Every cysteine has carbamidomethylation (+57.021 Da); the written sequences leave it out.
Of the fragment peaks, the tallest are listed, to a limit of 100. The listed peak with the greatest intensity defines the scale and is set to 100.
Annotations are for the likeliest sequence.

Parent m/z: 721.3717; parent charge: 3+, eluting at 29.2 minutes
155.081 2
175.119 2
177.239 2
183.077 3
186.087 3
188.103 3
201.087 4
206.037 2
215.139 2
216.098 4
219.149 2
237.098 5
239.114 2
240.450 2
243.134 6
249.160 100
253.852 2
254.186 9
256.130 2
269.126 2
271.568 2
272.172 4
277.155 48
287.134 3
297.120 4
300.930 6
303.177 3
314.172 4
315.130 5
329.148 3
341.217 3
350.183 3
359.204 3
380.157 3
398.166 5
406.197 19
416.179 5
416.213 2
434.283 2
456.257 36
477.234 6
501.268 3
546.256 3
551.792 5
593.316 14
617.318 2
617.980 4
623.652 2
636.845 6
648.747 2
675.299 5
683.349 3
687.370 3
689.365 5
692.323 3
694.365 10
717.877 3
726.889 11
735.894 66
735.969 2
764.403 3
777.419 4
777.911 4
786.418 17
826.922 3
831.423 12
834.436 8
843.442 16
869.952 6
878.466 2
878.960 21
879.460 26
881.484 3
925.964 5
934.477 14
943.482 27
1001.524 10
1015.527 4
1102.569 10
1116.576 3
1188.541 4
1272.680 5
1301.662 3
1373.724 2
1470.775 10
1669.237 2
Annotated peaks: 175.119 y1 +R | 272.172 y2 +P | 359.204 y3 +S | 456.257 y4 +P | 593.316 y5 +H | 694.365 y6 +T | 831.423 y7 +H | 416.213 y7(2+) | 1001.524 y9 +GL | 501.268 y9(2+) | 1102.569 y10 +T | 551.792 y10(2+) | 1272.680 y12 +GL | 636.845 y12(2+) | 1373.724 y13 +T | 687.370 y13(2+) | 1470.775 y14 +P | 735.894 y14(2+) | 786.418 y15(2+) +T | 843.442 y16(2+) +N | 878.960 y17(2+) +A | 943.482 y18(2+) +E | 277.155 b2 +YL | 406.197 b3 +E | 477.234 b4 +A | 692.323 b6 +NT | 726.889 y14-H2O(2+) | 777.419 y15-H2O(2+) | 777.911 y15-NH3(2+) | 834.436 y16-H2O(2+) | 869.952 y17-H2O(2+) | 934.477 y18-H2O(2+) | 675.299 b6-NH3 | 249.160 a2 | 183.077 internal EA-H2O | 186.087 internal AN | 188.103 internal NT-CO | 201.087 internal EA | 215.139 internal LT | 216.098 internal NT | 239.114 internal HT | 243.134 internal LE | 256.130 internal PTG | 269.126 internal ANT-H2O | 287.134 internal ANT | 297.120 internal EAN-H2O | 314.172 internal LEA | 315.130 internal EAN | 416.179 internal EANT | 879.460 y17(2+)+i
Call: YLEANTPTGLTGLHTHPSPR
Confidence in the match: 99%
Modified residues: none
Chemical formula: C95H148N28O30
Calculated monoisotopic mass: 2161.0916 Da
Precursor neutral mass: 2161.093 Da
Order taken from the database: Y1-L2, G9-L10, G12-L13

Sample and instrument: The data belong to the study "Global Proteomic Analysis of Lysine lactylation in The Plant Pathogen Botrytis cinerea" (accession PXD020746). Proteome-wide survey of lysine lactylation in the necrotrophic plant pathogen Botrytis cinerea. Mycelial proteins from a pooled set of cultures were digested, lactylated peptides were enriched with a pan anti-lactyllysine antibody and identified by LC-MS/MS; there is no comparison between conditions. Sample conditions: organism: Botrytis cinerea; strain: B05.10; material: mycelium; genotype: wild type; medium: YEPD; extract: anti-lactyllysine enriched tryptic peptides. Digest: trypsin. The measurements used Q Exactive HF as the mass spectrometer and HCD for fragmentation.